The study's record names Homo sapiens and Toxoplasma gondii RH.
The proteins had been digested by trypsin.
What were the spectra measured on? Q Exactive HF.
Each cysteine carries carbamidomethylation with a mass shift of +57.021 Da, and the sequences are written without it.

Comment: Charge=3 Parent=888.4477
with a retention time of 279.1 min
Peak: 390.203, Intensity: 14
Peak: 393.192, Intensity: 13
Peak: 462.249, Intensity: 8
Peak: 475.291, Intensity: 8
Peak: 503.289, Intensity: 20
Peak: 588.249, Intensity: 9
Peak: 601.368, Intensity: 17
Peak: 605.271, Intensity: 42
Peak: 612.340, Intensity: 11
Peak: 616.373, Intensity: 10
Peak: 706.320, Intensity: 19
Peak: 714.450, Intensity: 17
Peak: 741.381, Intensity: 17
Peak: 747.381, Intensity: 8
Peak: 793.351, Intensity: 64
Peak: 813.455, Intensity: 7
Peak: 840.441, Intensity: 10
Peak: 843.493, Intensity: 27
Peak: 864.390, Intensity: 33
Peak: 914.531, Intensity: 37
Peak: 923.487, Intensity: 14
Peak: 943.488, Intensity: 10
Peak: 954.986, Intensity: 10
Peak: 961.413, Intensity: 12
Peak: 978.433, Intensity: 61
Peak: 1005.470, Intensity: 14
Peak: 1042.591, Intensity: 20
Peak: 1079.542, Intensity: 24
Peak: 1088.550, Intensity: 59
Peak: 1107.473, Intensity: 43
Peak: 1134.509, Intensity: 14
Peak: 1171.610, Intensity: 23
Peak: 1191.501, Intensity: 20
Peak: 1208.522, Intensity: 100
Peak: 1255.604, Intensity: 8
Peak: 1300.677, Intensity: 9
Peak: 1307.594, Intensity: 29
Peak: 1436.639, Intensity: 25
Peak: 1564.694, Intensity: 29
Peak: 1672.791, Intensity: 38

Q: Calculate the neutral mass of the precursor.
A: 2662.321 Da, found by subtracting 1.00728 from the m/z and multiplying the difference by 3.

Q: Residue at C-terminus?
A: Arginine [R].

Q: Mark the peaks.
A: 393.192 [y3 +SMR], 605.271 [y5 +PD], 706.320 [y6 +T], 793.351 [y7 +S], 864.390 [y8 +A], 978.433 [y9 +N], 1107.473 [y10 +E], 1208.522 [y11 +T], 1307.594 [y12 +V], 1436.639 [y13 +E], 1564.694 [y14 +Q], 503.289 [b4], 616.373 [b5 +L], 588.249 [y5-NH3], 961.413 [y9-NH3], 1191.501 [y11-NH3], 475.291 [a4], 390.203 [internal LEF], 612.340 [internal PTATLQ]

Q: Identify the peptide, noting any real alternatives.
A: ILEFLPTATLQEVTENASTPDSMR
Est. probability: 99%

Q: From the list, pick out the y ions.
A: y3, y5, y6, y7, y8, y9, y10, y11, y12, y13 and y14.

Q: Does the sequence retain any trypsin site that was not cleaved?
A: No, none.